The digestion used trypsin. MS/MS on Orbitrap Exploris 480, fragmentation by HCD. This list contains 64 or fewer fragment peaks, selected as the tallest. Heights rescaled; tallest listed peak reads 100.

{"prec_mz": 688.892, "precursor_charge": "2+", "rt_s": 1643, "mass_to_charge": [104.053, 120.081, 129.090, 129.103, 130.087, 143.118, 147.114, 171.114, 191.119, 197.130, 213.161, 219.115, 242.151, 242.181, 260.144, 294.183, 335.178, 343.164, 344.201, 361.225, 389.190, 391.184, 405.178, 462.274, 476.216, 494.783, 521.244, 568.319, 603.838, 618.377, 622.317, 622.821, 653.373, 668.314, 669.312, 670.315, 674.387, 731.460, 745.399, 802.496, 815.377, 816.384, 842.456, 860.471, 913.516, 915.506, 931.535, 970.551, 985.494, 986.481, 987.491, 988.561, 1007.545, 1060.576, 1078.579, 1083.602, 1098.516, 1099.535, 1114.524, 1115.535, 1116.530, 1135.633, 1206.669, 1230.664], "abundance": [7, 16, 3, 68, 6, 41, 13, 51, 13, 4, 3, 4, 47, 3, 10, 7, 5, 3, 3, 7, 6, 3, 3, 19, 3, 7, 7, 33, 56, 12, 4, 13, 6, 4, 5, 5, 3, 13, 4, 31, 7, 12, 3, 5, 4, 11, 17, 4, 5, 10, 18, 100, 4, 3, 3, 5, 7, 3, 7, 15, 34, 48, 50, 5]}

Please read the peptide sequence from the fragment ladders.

A precursor at m/z 688.892 with charge 2+ means a neutral mass of 1375.769 Da.

y series, C-terminal end first, starting from the mass of water plus a proton (19.018):
y1 147.114: +128.096 = K
y2 294.183: +147.069 = F
y4 462.274: +168.091 = a gap (could be A + P, in either order)
y5 618.377: +156.103 = R
y6 731.460: +113.083 = L/I
y7 802.496: +71.036 = A
y8 931.535: +129.039 = E
y9 988.561: +57.026 = G
y10 1135.633: +147.072 = F
y11 1206.669: +71.036 = A
Whole peptide (MH+) minus the last y ion: 170.11 = a gap (could be A + V, or G + L/I, in either order)

From a start of one proton (1.007), the b ions read from the N-terminal end:
b2 171.114: +170.107 = a gap (could be A + V, or G + L/I, in either order)
b3 242.151: +71.037 = A
b 915.506: +673.355 = a stretch that the mass alone does not identify
b 1083.602: +168.096 = a gap (could be A + P, in either order)
b 1230.664: +147.062 = F
MH+ less water exceeds the last b ion by 128.10, corresponding to K

Partial sequence: [170.107 Da]AFGEALR[168.096 Da]FK. Mass does not tell L from I, so L stands for either.

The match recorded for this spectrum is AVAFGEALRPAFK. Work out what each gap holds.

Gap 170.107 -> AV (170.106)
Gap 168.096 -> PA (168.090)
Total: 1375.761 Da calculated, 1375.769 Da from the precursor.

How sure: very strong, 99%
Ion assignments: 147.11 (y1); 294.18 (y2); 462.27 (y4); 618.38 (y5); 731.46 (y6); 802.50 (y7); 931.54 (y8); 988.56 (y9); 494.78 (y9^2); 1135.63 (y10); 568.32 (y10^2); 1206.67 (y11); 603.84 (y11^2); 653.37 (y12^2); 171.11 (b2); 242.15 (b3); 915.51 (b9); 1083.60 (b11); 1230.66 (b12); 129.10 (y1-H2O); 130.09 (y1-NH3); 970.55 (y9-H2O); 143.12 (a2); 191.12 (int(AF-CO)); 219.12 (int(AF)); 405.18 (int(AFGE)); 120.08 (imm F)
Apparently also in the isolation window: MKEGIFFGEGMK [z=2] - 260.14 (b2); 335.18 (y3); 389.19 (b3); 521.24 (y5); 668.31 (y6); 815.38 (y7); 1114.52 (y10)